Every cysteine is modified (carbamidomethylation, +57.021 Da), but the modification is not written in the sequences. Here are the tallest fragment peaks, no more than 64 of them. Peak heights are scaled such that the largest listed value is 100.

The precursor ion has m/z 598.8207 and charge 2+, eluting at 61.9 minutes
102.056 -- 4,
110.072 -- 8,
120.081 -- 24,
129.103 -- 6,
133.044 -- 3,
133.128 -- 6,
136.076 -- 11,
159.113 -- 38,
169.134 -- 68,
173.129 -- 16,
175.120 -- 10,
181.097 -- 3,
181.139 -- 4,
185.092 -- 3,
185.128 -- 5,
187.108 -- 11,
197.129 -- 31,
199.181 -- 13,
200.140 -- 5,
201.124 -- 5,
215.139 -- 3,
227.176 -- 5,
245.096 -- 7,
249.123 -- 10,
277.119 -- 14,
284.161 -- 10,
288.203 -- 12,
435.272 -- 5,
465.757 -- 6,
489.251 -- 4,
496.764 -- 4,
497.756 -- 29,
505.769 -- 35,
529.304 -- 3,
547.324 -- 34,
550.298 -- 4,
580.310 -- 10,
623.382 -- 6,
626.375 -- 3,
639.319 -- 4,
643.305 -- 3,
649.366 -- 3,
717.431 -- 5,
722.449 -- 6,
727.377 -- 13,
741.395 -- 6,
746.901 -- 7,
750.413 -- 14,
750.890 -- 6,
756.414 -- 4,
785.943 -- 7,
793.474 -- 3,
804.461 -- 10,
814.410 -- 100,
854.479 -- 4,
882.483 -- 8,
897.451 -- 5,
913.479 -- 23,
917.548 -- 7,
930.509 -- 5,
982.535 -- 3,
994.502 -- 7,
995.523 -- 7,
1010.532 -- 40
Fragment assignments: 102.056 (immonium E), 120.081 (immonium F), 136.076 (immonium Y), 159.113 (a2), 169.134 (int(VP-CO)), 175.120 (y1), 187.108 (b2), 197.129 (int(VP)), 284.161 (b3), 288.203 (y2), 496.764 (y8-H2O^2), 505.769 (y8^2), 580.310 (y4), 727.377 (y5), 814.410 (y6), 913.479 (y7), 1010.532 (y8)
Leading candidate: SVPVSFYEIR (confidence 0.99)
Chemical formula: C56H85N13O16
Calculated mass: 1195.6237 Da
Protein: Rho guanine nucleotide exchange factor 18 (ARHGEF18, Q6ZSZ5)
Position in protein: 155-164
Organism: Homo sapiens
Residues the ladder does not order: S1-V2, Y7-E8

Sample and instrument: The sample was sourced from Homo sapiens. Sample conditions: extract: whole proteome; method: triplex SILAC (light/medium/heavy), basic reversed-phase fractionation, Q Exactive; silac mix: light DMSO, medium lenalidomide 1 uM, heavy lenalidomide 10 uM; fraction: 08. The enzyme used for digestion was trypsin. MS/MS fragmentation: HCD.